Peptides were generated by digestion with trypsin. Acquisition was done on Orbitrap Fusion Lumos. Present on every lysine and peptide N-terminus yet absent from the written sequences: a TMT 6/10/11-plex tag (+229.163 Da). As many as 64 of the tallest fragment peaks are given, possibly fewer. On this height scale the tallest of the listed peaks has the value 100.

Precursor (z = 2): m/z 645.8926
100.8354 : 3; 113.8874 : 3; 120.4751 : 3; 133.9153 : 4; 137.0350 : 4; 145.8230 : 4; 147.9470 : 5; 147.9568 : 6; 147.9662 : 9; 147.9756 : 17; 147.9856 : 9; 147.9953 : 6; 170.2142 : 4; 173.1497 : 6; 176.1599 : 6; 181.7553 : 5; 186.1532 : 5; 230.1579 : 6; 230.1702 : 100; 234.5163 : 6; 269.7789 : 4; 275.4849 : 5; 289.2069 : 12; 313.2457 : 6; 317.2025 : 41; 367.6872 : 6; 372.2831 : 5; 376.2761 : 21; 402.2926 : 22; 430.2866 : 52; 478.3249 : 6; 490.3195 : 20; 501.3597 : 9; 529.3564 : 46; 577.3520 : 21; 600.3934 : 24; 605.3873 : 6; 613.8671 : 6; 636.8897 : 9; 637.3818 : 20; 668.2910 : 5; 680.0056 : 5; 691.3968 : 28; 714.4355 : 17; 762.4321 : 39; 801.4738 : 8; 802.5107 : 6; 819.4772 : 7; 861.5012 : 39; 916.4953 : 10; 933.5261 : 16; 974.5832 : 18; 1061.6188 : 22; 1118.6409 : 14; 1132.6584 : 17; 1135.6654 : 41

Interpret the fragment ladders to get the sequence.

The precursor ion at m/z 645.8926 carries charge 2+, so its neutral mass is 1289.771 Da.

Start at 19.018 (water plus a proton) and follow the y series from the C-terminus:
y1 376.2761: +357.2583 = K(+229.16)
y2 490.3195: +114.0434 = N
y3 577.3520: +87.0325 = S
y4 691.3968: +114.0448 = N
y5 762.4321: +71.0353 = A
y6 861.5012: +99.0691 = V
y7 974.5832: +113.0820 = L/I
Intact peptide (MH+) less the final y ion: 316.19 = S with the terminal +229.16

b series, reading in from the N-terminus, initial value a proton (1.007):
b1 317.2025: +316.1952 = S with the terminal +229.16
b2 430.2866: +113.0841 = L/I
b3 529.3564: +99.0698 = V
b4 600.3934: +71.0370 = A
b5 714.4355: +114.0421 = N
b6 801.4738: +87.0383 = S
Subtracting water and the last b ion from MH+: 471.29 = tentatively K(+229.16) + N, order unknown

Peptide matched to the spectrum: SIVANSNK, computed mass 1289.771 Da. The mass differences alone cannot distinguish L from I.

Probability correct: 99%
Fragment ions: {"230.17": "whole tag", "430.29": "b2", "529.36": "b3", "317.20": "b1", "861.50": "y6", "762.43": "y5", "691.40": "y4", "600.39": "b4", "402.29": "a2", "376.28": "y1", "577.35": "y3", "637.38": "p-NH3(2+)", "490.32": "y2", "974.58": "y7", "714.44": "b5", "289.21": "a1", "636.89": "p-H2O(2+)", "501.36": "a3", "801.47": "b6"}